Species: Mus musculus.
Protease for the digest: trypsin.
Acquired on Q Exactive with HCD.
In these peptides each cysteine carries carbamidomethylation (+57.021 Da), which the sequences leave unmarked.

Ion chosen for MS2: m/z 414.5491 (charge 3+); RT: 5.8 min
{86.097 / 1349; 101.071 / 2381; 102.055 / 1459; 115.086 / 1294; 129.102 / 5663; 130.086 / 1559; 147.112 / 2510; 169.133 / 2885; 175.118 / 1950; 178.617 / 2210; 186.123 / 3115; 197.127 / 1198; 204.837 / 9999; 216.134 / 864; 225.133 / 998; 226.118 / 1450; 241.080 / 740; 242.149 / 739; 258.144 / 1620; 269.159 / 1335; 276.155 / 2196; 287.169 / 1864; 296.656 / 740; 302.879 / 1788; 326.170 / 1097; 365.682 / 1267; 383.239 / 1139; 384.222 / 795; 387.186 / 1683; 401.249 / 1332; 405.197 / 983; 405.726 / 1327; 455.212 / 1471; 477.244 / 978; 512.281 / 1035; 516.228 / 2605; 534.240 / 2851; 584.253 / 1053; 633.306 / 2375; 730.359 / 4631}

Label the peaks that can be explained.
mz,ion
147.11,y1+
276.16,y2+
405.20,y3+
534.24,y4+
633.31,y5+
730.36,y6+
365.68,y6++
186.12,b2+
287.17,b3+
384.22,b4+
512.28,b5+
129.10,y1-H2O+
130.09,y1-NH3+
258.14,y2-H2O+
387.19,y3-H2O+
516.23,y4-H2O+
269.16,b3-H2O+
296.66,b6-NH3++
169.13,int PV-CO
197.13,int PV
226.12,int PQ
326.17,int PVE
455.21,int PVEE
584.25,int PVEEE
101.07,immonium Q
102.06,immonium E

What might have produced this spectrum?
GKTPQPVEEEK
Estimated confidence: secure

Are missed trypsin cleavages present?
The number of missed sites is 1: after K2.

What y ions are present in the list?
y1, y2, y3, y4, y5 and y6.

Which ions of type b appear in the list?
b2, b3, b4 and b5.

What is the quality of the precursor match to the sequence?
With a calculated m/z of 414.5506, the error comes to -3.6 ppm.